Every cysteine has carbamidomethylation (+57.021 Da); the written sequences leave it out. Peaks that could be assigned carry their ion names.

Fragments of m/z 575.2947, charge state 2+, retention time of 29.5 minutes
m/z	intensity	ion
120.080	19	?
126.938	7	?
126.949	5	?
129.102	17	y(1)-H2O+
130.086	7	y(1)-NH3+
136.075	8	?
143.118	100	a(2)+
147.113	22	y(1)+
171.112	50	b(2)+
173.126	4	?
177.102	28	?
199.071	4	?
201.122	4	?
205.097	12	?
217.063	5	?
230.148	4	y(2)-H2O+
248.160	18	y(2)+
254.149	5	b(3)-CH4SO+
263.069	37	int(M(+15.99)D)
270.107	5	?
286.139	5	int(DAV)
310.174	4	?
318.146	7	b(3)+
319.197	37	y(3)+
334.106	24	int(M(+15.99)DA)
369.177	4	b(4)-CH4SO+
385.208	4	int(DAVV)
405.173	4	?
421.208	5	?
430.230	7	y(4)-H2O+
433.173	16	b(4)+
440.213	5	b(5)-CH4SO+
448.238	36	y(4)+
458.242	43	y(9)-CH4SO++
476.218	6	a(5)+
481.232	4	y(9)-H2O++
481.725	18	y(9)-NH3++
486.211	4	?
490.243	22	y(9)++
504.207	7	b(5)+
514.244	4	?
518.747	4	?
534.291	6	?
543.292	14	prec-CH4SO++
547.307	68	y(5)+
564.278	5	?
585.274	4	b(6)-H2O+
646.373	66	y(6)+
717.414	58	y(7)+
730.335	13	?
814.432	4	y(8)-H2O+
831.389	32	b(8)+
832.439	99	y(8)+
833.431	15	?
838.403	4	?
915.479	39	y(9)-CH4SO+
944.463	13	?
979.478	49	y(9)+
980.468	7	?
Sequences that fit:
  GLM(+15.99)DAVVEATK (confident)
Calculated mass: 1148.5747 Da
Mass error: +0.1 ppm
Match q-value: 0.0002
Measured neutral mass: 1148.575 Da
Residues whose order the peaks leave open: G1-L2

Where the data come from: The digesting enzyme was trypsin. For these spectra the fragmentation method was HCD.